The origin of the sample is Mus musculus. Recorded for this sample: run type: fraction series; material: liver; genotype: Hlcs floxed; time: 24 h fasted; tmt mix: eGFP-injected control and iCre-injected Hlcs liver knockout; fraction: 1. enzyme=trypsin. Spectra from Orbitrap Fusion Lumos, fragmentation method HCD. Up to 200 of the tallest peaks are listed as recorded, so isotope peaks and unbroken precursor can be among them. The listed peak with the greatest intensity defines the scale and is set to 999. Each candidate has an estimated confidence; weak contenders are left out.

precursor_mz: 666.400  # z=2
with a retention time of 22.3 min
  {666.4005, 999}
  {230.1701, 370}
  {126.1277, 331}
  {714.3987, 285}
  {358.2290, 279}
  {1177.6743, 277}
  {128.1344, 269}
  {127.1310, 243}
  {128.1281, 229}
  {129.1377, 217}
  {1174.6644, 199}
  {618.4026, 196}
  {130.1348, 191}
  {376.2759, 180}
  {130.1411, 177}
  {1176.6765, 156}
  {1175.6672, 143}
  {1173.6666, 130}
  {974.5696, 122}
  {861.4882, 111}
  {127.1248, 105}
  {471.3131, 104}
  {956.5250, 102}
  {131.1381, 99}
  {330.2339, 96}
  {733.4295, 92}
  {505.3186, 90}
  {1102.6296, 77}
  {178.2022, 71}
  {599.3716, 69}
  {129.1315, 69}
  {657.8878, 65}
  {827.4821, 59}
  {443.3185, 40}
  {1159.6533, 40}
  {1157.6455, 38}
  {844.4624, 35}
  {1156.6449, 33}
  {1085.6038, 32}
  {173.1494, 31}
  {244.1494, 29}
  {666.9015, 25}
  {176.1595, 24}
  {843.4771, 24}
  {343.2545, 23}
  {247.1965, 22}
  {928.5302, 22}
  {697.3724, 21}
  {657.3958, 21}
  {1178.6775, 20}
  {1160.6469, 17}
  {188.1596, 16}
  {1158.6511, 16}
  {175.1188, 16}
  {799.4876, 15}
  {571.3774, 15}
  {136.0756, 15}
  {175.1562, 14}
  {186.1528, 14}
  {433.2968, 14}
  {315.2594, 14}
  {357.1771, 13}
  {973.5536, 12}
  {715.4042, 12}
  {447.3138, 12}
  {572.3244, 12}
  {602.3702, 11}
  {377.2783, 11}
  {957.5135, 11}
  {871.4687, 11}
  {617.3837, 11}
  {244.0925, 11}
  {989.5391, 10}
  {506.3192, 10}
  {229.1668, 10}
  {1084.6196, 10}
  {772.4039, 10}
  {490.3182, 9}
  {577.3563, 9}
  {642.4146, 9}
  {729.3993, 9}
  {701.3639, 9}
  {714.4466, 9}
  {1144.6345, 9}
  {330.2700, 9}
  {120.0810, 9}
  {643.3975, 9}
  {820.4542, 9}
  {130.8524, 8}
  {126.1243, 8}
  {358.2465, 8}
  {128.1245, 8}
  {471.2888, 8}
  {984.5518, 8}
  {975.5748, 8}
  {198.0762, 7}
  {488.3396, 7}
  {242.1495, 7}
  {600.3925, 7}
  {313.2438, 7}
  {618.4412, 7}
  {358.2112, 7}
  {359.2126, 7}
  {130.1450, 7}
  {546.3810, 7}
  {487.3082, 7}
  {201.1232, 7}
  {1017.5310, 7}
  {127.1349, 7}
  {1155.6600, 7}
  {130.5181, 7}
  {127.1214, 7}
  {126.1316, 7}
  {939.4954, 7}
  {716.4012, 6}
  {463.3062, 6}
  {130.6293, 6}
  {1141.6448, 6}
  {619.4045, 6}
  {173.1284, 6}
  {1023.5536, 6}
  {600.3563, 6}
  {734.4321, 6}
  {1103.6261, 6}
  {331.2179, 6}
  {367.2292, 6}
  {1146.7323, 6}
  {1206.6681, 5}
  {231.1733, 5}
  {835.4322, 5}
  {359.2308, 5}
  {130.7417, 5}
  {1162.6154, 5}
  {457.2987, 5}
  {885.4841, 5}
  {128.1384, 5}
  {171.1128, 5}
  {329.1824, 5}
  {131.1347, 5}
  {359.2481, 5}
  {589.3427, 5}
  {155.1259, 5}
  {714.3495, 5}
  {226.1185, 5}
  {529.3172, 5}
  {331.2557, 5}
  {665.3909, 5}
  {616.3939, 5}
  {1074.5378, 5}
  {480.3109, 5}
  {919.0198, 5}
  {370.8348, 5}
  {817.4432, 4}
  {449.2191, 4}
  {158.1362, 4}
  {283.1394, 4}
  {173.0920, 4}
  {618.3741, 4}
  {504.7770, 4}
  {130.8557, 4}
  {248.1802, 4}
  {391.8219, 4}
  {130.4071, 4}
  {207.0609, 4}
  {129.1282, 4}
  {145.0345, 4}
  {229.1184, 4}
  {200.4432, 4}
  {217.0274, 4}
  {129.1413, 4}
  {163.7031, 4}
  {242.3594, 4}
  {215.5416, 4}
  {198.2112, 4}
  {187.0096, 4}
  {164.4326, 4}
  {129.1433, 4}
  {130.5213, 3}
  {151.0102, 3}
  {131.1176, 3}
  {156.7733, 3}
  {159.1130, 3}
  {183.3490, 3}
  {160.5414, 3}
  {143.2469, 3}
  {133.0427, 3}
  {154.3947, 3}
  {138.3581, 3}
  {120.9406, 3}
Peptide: (tmt)-QIQDLEK(tmt) (confidence 0.95)
PTMs: a TMT 6/10/11-plex tag on the N-terminus and a TMT 6/10/11-plex tag on K7
Formula: C53[13C]8H104N12[15N]2O18
Monoisotopic mass: 1330.7862 Da
Cleavages seen: 6 of 6
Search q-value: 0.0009
Precursor neutral mass: 1330.785 Da
Order not fixed by the main ion series: none
Fragment ions: {"126.12": "reporter", "126.13": "reporter", "126.13": "reporter", "127.12": "reporter", "127.12": "reporter", "127.13": "reporter", "127.13": "reporter", "128.12": "reporter", "128.13": "reporter", "128.13": "reporter", "128.14": "reporter", "129.13": "reporter", "129.13": "reporter", "129.14": "reporter", "129.14": "reporter", "129.14": "reporter", "130.13": "reporter", "130.14": "reporter", "130.15": "reporter", "131.13": "reporter", "131.14": "reporter", "201.12": "int. DL-CO", "229.12": "int. DL", "230.17": "tag ion", "231.17": "tag ion isotope", "242.15": "int. IQ", "244.09": "int. QD", "330.23": "a1", "357.18": "int. IQD", "358.21": "y4-H2O++", "358.23": "b1", "359.23": "b1 isotope", "376.28": "y1", "377.28": "y1 isotope", "443.32": "a2", "471.31": "b2", "487.31": "y2-H2O", "505.32": "y2", "506.32": "y2 isotope", "571.38": "a3", "599.37": "b3", "600.39": "y3-H2O", "618.40": "y3", "619.40": "y3 isotope", "657.40": "precursor-H2O++", "657.89": "precursor-NH3++", "666.40": "precursor++", "666.90": "precursor++ isotope", "697.37": "b4-NH3", "714.40": "b4", "715.40": "b4 isotope", "716.40": "b4 2nd isotope", "733.43": "y4", "734.43": "y4 isotope", "799.49": "a5", "827.48": "b5", "843.48": "y5-H2O", "844.46": "y5-NH3", "861.49": "y5", "928.53": "a6", "939.50": "b6-NH3", "956.53": "b6", "974.57": "y6", "975.57": "y6 isotope"}